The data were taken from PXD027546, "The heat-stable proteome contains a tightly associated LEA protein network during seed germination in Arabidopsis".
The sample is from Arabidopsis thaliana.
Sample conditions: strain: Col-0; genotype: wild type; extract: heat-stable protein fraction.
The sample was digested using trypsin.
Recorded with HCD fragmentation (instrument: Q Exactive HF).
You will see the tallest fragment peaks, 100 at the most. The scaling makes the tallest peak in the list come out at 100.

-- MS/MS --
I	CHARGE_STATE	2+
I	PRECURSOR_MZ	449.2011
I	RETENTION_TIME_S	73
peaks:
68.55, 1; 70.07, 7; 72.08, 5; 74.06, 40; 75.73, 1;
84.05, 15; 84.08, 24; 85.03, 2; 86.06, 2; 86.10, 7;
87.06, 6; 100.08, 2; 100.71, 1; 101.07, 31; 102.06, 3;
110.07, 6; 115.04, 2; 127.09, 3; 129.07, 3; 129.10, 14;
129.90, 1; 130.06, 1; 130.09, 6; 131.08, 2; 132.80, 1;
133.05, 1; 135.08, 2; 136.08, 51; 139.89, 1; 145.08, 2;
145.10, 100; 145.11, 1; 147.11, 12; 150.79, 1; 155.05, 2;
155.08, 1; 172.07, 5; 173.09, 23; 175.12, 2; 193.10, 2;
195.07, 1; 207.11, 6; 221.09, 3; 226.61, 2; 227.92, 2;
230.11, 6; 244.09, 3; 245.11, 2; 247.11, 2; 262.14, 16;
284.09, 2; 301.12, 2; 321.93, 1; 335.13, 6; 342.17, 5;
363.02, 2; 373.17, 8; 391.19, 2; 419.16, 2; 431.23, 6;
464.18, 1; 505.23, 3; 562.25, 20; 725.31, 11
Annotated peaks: 147.11 [y1 +K], 262.14 [y2 +D], 391.19 [y3 +E], 505.23 [y4 +N], 562.25 [y5 +G], 725.31 [y6 +Y], 173.09 [b2 +TA], 129.10 [y1-H2O], 130.09 [y1-NH3], 245.11 [y2-NH3], 373.17 [y3-H2O], 155.08 [b2-H2O], 74.06 [a1], 145.10 [a2], 172.07 [internal GN], 193.10 [internal YG-CO], 221.09 [internal YG], 244.09 [internal NE], 301.12 [internal GNE], 335.13 [internal YGN], 464.18 [internal YGNE], 84.05 [immonium E-H2O], 84.08 [immonium K-NH3], 87.06 [immonium N], 102.06 [immonium E], 136.08 [immonium Y]
Proposed sequence: TAYGNEDK
Assignment confidence: almost certain
Not ruled out: none
PTMs: none | Chemical formula: C37H56N10O16 | Theoretical neutral mass: 896.3876 Da | Share of listed intensity explained: 75% | Bond coverage: 6 of 7 | Neutral mass: 896.388 Da | Residues whose order the peaks leave open: T1-A2